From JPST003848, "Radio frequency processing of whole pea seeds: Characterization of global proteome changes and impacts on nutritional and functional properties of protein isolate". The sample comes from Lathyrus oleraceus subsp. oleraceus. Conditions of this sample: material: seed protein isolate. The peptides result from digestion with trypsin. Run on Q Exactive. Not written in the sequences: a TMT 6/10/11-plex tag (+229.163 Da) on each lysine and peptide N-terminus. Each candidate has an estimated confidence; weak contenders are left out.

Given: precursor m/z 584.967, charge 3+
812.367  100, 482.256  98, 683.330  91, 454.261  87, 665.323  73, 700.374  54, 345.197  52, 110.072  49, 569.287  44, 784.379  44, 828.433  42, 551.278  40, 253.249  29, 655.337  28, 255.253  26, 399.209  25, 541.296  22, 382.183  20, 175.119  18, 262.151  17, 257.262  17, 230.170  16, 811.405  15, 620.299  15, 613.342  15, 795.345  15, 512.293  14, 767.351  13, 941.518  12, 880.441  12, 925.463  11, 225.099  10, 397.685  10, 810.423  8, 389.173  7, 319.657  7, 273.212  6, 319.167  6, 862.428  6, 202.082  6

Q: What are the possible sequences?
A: DHSNELQSTLHSR, probability 0.99

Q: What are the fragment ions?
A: 812.367 b5+ | 482.256 b2+ | 683.330 b4+ | 454.261 a2+ | 665.323 b4-H2O+ | 700.374 y6+ | 345.197 b1+ | 110.072 H immonium | 569.287 b3+ | 784.379 a5+ | 828.433 y7+ | 551.278 b3-H2O+ | 655.337 a4+ | 399.209 y3+ | 541.296 a3+ | 382.183 y3-NH3+ | 175.119 y1+ | 262.151 y2+ | 230.170 tag ion | 811.405 y7-NH3+ | 613.342 y5+ | 795.345 b5-NH3+ | 512.293 y4+ | 941.518 y8+ | 925.463 b6+ | 225.099 int(HS) | 397.685 b5-H2O++ | 810.423 y7-H2O+ | 202.082 int(SN)